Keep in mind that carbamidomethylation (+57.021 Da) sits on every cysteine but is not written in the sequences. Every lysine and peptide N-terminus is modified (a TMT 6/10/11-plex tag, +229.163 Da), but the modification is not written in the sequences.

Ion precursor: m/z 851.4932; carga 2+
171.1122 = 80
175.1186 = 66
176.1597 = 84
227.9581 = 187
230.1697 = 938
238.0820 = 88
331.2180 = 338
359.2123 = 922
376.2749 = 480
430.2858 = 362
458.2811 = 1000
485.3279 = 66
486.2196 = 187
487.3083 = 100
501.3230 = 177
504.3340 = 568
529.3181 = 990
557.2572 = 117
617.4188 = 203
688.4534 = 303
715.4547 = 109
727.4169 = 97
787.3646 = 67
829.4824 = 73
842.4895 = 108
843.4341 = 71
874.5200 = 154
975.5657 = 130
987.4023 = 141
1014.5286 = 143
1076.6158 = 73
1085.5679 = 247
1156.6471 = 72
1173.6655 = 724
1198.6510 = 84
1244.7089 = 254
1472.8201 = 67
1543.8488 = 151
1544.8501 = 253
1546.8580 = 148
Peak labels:
* 376.2749 = y1 +K
* 504.3340 = y2 +Q
* 617.4188 = y3 +I
* 688.4534 = y4 +A
* 874.5200 = y6 +GE
* 975.5657 = y7 +T
* 1076.6158 = y8 +T
* 1173.6655 = y9 +P
* 1244.7089 = y10 +A
* 359.2123 = b1 +E
* 458.2811 = b2 +V
* 529.3181 = b3 +A
* 727.4169 = b5 +PT
* 1014.5286 = b8 +TGE
* 1085.5679 = b9 +A
* 1198.6510 = b10 +I
* 487.3083 = y2-17
* 1156.6471 = y9-17
* 331.2180 = a1
* 430.2858 = a2
* 501.3230 = a3
* 842.4895 = precursor-18^2+
* 171.1122 = int. VA
* 486.2196 = int. PTTGE
* 557.2572 = int. PTTGEA
* 230.1697 = whole tag
Candidates:
1. EVAPTTGEAIQK [99%]
Modifications: only the fixed ones | Theoretical neutral mass: 1700.9714 Da | Error: +0.2 ppm | Cleavages seen: 10 of 11 | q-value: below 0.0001

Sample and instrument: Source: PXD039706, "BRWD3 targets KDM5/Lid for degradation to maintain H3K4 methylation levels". The sample was taken from Drosophila melanogaster. Digestion: trypsin. Measured on Orbitrap Fusion (HCD).